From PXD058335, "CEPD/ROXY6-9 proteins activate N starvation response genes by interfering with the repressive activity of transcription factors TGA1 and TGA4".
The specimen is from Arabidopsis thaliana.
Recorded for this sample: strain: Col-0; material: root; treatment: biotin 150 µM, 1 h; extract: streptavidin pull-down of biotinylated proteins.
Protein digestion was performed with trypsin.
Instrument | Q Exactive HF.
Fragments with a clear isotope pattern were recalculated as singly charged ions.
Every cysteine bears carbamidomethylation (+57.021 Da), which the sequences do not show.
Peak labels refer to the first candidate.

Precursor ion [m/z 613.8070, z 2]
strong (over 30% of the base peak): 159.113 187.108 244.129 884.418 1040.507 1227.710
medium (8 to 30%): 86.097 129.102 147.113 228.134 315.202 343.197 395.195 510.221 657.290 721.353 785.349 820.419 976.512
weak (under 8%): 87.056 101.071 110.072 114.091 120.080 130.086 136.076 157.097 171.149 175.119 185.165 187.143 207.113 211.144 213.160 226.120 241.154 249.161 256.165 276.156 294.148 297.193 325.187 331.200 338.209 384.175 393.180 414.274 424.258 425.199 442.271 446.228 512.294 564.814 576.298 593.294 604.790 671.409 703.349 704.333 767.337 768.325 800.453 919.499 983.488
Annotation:
| m/z | ion |
|---|---|
| 159.113 | a2 |
| 884.418 | y7 |
| 244.129 | b3 |
| 187.108 | b2 |
| 1040.507 | y9 |
| 976.512 | y9-CH4SO |
| 315.202 | a4 |
| 129.102 | y1-H2O |
| 820.419 | y7-CH4SO |
| 657.290 | y5 |
| 343.197 | b4 |
| 785.349 | y6 |
| 395.195 | y3 |
| 721.353 | y6-CH4SO |
| 510.221 | y4 |
| 228.134 | int. VQ |
| 147.113 | y1 |
| 256.165 | int. VGV |
| 157.097 | int. VG |
| 768.325 | y6-NH3 |
| 593.294 | y5-CH4SO |
| 325.187 | b4-H2O |
| 294.148 | y2 |
| 120.080 | imm(F) |
| 101.071 | imm(Q) |
| 130.086 | y1-NH3 |
| 983.488 | y8 |
| 767.337 | y6-H2O |
| 331.200 | y3-CH4SO |
| 424.258 | b5-H2O |
| 226.120 | b3-H2O |
| 384.175 | y6-H2O++ |
| 393.180 | y6++ |
Likeliest peptide: SVGVVQFDTM[Oxidation]K - confident
Formula: C53H87N13O18S
Theoretical neutral mass: 1225.6013 Da
Matched intensity: 80%
Precursor neutral mass: 1225.599 Da
Residues the ladder does not order: S1-V2